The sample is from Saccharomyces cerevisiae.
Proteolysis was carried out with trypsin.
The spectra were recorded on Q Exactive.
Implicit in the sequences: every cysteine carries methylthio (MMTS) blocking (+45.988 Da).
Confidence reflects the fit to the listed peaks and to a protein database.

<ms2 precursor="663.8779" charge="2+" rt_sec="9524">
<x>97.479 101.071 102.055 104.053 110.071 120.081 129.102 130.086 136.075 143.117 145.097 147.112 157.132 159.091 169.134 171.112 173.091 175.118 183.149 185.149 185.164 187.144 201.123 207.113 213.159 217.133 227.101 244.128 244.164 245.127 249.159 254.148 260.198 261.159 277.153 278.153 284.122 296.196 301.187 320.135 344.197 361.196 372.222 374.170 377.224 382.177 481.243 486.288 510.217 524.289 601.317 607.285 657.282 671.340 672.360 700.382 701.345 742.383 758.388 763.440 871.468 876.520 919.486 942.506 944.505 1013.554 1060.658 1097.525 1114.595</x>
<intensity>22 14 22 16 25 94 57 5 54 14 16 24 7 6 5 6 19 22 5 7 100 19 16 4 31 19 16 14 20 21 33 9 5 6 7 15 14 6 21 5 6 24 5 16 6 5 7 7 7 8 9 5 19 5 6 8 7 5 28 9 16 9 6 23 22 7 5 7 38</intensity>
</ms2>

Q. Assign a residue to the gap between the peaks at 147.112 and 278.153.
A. Between the peaks lies a gap of 131.041, matching methionine (M), for which the residue mass is 131.040.

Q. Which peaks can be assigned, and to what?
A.
104.053  imm. M
120.081  imm. F
129.102  y1-H2O
130.086  y1-NH3
147.112  y1
185.164  a2
213.159  b2
244.128  internal TAA
278.153  y2
296.196  b3-H2O
377.224  y3
382.177  internal SFF
481.243  internal SFFV
524.289  y4
758.388  y6
871.468  y7
942.506  y8
1013.554  y9
1114.595  y10

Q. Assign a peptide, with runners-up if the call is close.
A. VITAALSFFVMK
Match confidence: 0.99

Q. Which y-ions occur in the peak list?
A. y1, y2, y3, y4, y6, y7, y8, y9 and y10.

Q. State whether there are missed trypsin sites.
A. Zero.

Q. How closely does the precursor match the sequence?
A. From the calculated m/z, 663.8781, an error of -0.4 ppm follows.

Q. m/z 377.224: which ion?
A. At m/z 377.224: y3, corresponding to the last 3 residues (VMK), charge 1+.